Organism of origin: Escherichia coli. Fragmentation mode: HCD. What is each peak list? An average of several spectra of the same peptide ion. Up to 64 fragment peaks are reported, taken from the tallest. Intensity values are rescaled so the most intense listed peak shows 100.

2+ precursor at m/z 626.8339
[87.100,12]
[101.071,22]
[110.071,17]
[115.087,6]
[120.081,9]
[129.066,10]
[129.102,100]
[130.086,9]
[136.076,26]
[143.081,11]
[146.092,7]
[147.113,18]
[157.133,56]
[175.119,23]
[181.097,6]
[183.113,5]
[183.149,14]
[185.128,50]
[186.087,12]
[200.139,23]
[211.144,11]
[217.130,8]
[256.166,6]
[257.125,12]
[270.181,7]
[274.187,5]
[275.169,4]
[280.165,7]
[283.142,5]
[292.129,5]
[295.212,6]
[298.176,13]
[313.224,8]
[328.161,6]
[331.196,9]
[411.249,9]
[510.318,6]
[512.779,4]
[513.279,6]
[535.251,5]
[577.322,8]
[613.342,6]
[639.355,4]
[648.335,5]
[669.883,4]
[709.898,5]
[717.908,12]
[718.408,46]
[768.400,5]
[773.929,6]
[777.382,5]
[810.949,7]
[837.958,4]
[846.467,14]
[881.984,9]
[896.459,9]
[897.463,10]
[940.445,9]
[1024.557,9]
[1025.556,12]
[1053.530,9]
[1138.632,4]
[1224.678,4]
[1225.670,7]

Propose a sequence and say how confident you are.
AKLYELEMQK, probability 99%

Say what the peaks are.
[(147.11, "y1"), (275.17, "y2"), (535.25, "y4"), (648.34, "y5"), (777.38, "y6"), (940.45, "y7"), (1053.53, "y8"), (200.14, "b2"), (313.22, "b3"), (718.41, "b6"), (129.10, "y1-H2O"), (130.09, "y1-NH3"), (183.11, "b2-NH3"), (295.21, "b3-H2O"), (101.07, "Q immonium"), (136.08, "Y immonium")]

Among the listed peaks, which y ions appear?
y1, y2, y4, y5, y6, y7 and y8.

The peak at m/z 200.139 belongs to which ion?
m/z 200.139 is identified as b2, representing the first 2 residues (AK), charge 1+.